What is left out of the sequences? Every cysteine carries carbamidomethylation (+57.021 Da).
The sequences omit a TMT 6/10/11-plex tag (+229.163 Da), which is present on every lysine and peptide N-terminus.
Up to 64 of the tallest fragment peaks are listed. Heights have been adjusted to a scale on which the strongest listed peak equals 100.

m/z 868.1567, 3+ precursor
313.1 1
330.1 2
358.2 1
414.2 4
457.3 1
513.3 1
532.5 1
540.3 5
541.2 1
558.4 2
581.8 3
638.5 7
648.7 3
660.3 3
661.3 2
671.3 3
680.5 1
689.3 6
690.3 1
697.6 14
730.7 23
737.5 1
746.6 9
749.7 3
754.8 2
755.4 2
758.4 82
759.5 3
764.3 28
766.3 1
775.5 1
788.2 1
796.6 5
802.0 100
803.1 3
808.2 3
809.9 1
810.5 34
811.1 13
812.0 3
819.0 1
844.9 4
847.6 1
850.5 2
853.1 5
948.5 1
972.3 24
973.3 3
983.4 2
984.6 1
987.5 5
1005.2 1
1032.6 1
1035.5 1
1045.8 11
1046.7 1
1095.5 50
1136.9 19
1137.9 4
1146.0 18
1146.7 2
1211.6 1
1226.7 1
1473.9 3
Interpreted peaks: y3 +TMY = 414.2; y5 +FV = 660.3; b6^2 = 581.8; b7^2 +I = 638.5; b9^2 +TD = 746.6; b10^2 +Q = 810.5; b13^2 +IPI = 972.3; b14^2 +F = 1045.8; b15^2 +V = 1095.5; b16^2 +T = 1146.0; y6-18 = 755.4; b9-18 = 1473.9; b16-18^2 = 1136.9
What it could be:
  VKDVYVITDQIPIFVTMY	confident, 99%
Modifications: only the fixed ones | Formula: C118[13C]8H198N22[15N]2O32S | Monoisotopic mass: 2601.4534 Da | Precursor error: -2.0 ppm | Backbone bonds with an ion: 8 of 17 | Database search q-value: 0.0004 | Protein match: Transmembrane glycoprotein NMB (Gpnmb, Q6P7C7) | Neutral mass: 2601.448 Da

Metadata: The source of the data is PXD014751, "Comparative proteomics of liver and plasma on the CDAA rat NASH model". Organism: Rattus norvegicus. Sample details: strain: Han Wistar (RjHan:WI); time: 12 weeks on diet; diet: CDAA and CSAA animals mixed in one TMT plex. Protein digestion was performed with trypsin. Instrument = Orbitrap Fusion Lumos; fragmentation = CID. Fragment masses are of low resolution, good to about 0.5 m/z.